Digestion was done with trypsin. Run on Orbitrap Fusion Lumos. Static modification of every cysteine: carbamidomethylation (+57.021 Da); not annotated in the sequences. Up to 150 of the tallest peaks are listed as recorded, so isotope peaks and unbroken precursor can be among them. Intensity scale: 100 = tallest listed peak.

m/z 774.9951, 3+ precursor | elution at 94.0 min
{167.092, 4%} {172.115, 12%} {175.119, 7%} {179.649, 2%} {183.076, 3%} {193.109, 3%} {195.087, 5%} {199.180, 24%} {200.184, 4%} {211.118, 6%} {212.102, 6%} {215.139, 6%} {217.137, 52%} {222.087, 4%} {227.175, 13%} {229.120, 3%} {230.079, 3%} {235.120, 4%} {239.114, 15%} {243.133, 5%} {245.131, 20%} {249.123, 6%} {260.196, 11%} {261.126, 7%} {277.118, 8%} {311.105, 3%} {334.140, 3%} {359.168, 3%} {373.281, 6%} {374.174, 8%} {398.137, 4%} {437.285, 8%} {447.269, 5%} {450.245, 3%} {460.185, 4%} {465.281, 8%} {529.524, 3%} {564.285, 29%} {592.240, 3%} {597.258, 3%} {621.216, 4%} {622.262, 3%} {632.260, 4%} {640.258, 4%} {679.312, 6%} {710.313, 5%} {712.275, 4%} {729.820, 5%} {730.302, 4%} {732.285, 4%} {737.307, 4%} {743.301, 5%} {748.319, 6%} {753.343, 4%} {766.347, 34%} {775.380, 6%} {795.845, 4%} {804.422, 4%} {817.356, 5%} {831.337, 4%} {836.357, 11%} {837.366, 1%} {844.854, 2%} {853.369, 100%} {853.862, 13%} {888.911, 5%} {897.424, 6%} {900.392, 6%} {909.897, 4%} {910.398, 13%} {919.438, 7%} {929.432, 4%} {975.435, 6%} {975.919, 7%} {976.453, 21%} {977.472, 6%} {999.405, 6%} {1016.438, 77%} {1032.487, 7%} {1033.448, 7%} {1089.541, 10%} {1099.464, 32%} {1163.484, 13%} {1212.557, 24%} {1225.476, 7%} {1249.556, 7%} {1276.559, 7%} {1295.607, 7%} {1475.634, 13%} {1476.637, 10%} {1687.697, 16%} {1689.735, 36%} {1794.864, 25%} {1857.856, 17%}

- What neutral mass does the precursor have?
  In daltons, 2321.963, from (m/z − 1.00728) × 3.

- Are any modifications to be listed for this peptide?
  Yes, the following: oxidation on M8 and oxidation on M10.

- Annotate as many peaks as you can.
  m/z 175.119: y1
m/z 450.245: y3
m/z 564.285: y4
m/z 679.312: y5
m/z 766.347: y6
m/z 853.369: y7
m/z 1016.438: y8
m/z 1163.484: y9
m/z 1276.559: y10
m/z 245.131: b2
m/z 374.174: b3
m/z 737.307: b6
m/z 900.392: b7
m/z 836.357: y7-17
m/z 999.405: y8-17
m/z 1212.557: y10-64
m/z 217.137: a2
m/z 215.139: int LE-28
m/z 230.079: int DN
m/z 243.133: int LE
m/z 249.123: int EF-28
m/z 261.126: int M(ox)L
m/z 277.118: int EF
m/z 311.105: int YM(ox)
m/z 398.137: int SYM(ox)
m/z 837.366: y7-17 isotope

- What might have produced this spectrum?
  MLEFESYM(ox)LM(ox)YSSDNQFR, probability 99%